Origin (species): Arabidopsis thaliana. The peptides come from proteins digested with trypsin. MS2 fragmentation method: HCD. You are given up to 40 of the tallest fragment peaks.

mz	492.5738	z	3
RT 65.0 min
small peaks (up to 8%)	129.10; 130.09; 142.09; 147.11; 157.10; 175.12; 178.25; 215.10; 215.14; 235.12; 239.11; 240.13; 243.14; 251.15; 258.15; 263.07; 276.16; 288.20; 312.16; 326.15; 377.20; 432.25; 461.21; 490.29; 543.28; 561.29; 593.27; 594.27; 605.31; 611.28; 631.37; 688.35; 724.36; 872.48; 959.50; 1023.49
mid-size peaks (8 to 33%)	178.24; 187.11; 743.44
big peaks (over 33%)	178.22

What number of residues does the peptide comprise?
It has 13 residues.

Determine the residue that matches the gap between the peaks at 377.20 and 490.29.
Here the gap is 113.09, a match for leucine or isoleucine (L/I) with its residue mass of 113.08.

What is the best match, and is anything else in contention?
DVTHSALM(ox)DLTEK
Chance of being right: 99%

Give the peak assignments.
y1 147.11
y2 276.16
y3 377.20
y4 490.29
y5 605.31
b2 215.10
b6 611.28
b7 724.36
y1-H2O 129.10
y1-NH3 130.09
y2-H2O 258.15
y6-CH4SO 688.35
y8-CH4SO 872.48
y9-CH4SO 959.50
b6-H2O 593.27
a2 187.11
internal THS 326.15

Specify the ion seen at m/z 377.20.
The peak at m/z 377.20 is assigned to y3, which represents the last 3 residues (TEK), charge 1+.

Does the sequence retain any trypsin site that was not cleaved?
No missed cleavages.

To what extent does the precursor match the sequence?
A theoretical m/z of 492.5731 puts the error at +1.5 ppm.